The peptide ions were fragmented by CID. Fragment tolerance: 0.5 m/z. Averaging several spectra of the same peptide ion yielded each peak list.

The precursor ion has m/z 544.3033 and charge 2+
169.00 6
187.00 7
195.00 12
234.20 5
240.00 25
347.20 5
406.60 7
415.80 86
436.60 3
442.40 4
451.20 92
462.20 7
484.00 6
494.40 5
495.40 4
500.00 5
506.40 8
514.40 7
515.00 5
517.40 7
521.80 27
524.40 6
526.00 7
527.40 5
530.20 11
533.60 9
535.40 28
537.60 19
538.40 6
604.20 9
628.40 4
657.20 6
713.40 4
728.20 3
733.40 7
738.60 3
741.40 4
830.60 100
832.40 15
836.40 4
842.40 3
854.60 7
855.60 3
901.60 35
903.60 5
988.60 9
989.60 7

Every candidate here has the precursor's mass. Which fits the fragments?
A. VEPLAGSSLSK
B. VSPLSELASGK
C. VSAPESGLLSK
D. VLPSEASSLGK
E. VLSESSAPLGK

C, peptide VSAPESGLLSK. Match counts for b and y ions: 6 for A, 7 for B, 16 for C, 3 for D and 2 for E.

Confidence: 0.99
Peaks accounted for: 187.00 is b2; 234.20 is y2; 240.00 is b3-H2O; 347.20 is y3; 415.80 is y8 2+; 451.20 is y9 2+; 517.40 is y5; 535.40 is prec-H2O 2+; 604.20 is y6; 628.40 is b7; 713.40 is a8; 733.40 is y7; 741.40 is b8; 830.60 is y8; 836.40 is b9-H2O; 854.60 is b9; 855.60 is b9 iso1; 901.60 is y9; 988.60 is y10